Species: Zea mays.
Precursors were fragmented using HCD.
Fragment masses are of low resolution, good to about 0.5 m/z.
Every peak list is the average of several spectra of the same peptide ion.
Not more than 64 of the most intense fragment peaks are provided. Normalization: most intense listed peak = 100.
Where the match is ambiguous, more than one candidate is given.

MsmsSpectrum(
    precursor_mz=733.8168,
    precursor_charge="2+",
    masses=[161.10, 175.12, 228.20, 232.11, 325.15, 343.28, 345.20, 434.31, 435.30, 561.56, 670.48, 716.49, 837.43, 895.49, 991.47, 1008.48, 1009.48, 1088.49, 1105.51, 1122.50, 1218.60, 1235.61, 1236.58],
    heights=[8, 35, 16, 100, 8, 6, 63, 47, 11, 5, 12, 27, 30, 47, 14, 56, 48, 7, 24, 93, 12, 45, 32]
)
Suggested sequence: C[+57.0215]ALNNGGC[+57.0215]WSATR
Confidence: firm
Monoisotopic mass: 1465.6191 Da
Matched peaks: 175.12 [y1], 434.31 [y4], 837.43 [y7], 1008.48 [y9], 1122.50 [y10], 561.56 [y10^2], 1235.61 [y11], 232.11 [b2], 345.20 [b3], 991.47 [y9-NH3], 1105.51 [y10-NH3], 1218.60 [y11-NH3], 435.30 [y4 isotope], 1236.58 [y11 isotope]